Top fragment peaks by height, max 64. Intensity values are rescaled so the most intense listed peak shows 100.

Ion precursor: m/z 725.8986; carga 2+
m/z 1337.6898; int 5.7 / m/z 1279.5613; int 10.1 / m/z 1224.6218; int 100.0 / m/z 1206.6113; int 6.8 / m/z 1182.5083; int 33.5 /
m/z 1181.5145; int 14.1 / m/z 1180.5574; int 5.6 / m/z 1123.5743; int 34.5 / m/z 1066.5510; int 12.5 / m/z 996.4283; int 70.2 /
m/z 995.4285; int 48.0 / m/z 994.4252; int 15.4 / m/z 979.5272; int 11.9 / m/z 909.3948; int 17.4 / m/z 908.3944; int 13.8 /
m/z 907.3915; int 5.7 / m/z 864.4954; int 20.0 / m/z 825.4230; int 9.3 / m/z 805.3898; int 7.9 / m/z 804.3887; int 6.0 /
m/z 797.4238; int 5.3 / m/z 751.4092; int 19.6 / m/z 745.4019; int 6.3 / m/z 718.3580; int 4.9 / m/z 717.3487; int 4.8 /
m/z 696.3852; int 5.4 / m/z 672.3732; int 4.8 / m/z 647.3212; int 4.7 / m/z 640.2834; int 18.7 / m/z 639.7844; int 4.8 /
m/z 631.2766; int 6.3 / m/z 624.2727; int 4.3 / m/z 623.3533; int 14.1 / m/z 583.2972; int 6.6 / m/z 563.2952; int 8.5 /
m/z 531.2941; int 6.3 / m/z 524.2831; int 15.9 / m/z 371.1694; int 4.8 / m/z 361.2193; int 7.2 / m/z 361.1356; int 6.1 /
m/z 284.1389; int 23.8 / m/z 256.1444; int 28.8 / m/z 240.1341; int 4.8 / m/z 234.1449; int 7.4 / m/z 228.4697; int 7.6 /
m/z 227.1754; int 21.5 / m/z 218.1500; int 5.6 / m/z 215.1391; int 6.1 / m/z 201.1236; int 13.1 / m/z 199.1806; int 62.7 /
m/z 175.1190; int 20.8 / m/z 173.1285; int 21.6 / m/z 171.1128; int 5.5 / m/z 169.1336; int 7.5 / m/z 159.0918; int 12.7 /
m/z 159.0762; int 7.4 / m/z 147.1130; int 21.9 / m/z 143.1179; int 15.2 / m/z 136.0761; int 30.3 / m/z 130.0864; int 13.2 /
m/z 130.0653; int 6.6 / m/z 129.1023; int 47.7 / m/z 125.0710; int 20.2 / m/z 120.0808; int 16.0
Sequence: IITGSDLQVYSVR
Match probability: 99%
Modifications: none; Chemical formula: C64H107N17O21; Mass error: -0.1 ppm; Bond coverage: 10 of 12; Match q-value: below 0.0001; Source protein: Uncharacterized protein C2orf42 (C2orf42, Q9NWW7); Location: 66-78; Organism: Homo sapiens; Neutral mass: 1449.783 Da; Stretches of unproven order: S11-V12
Labelled peaks:
mz,ion
136.0761,Imm-Y
175.1190,y1
199.1806,a2
227.1754,b2
361.1356,TGSD internal
361.2193,y3
524.2831,y4
623.3533,y5
751.4092,y6
864.4954,y7
979.5272,y8
1066.5510,y9
1123.5743,y10
1206.6113,y11-18
1224.6218,y11
Another precursor seems to contribute: GLPWSCSADEVQR, 2+, precursor 724.33. Ions: b2 171.1128, y6 717.3487, y7 804.3887, y8 907.3915, y9 994.4252

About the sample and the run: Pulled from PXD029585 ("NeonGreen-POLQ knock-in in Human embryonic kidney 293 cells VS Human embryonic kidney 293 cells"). The sample was taken from Homo sapiens. Sample conditions: strain: HEK-293T; material: nuclear extract; extract: mNeonGreen-Trap immunoprecipitation. The proteins underwent trypsin digestion. The mass spectrometer used was Orbitrap Exploris 480, with HCD as the fragmentation method.